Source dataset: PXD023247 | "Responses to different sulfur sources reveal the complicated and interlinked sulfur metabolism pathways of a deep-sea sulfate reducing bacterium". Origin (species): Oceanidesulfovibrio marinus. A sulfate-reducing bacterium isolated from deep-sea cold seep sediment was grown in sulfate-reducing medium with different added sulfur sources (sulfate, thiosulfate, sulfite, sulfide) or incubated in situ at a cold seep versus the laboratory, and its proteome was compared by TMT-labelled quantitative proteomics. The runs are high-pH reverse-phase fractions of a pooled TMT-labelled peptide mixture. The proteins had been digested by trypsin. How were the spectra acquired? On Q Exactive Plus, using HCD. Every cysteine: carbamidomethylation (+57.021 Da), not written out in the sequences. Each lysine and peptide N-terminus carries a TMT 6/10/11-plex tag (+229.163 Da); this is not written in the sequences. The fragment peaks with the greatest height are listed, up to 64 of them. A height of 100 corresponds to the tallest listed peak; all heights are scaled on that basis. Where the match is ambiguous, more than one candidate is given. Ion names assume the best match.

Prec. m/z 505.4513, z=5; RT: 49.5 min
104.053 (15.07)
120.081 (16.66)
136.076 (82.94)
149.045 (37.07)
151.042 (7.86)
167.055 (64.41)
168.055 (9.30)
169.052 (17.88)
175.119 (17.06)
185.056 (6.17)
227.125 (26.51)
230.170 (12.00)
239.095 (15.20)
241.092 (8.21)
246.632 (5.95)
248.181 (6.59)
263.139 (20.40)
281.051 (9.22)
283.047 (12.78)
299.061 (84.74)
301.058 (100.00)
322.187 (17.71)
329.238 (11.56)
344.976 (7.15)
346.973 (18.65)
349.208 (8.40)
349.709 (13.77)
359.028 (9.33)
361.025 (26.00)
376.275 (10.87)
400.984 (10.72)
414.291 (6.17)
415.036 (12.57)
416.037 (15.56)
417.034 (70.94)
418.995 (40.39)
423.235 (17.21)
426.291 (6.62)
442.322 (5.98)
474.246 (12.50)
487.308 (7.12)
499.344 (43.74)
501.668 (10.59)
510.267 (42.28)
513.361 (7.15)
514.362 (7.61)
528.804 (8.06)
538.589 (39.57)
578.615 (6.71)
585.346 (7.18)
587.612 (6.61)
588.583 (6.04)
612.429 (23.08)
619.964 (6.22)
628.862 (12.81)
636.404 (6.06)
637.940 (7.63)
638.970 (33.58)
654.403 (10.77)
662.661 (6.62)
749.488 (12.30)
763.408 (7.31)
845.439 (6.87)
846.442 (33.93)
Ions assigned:
175.119,y1 +R
322.187,y2 +F
423.235,y3 +T
510.267,y4 +S
763.408,y7 +PGV
637.940,y16 3+
329.238,b1 +V
442.322,b2 +L
499.344,b3 +G
612.429,b4 +I
246.632,y4-H2O 2+
104.053,Imm-M
120.081,Imm-F
230.170,tag ion
Hits: {"VLGIMQEEPHPDFPGVSTFR with a calcium ion in place of two protons (+37.947 Da); the site is not settled": "40%"}
Neutral mass: 2522.220 Da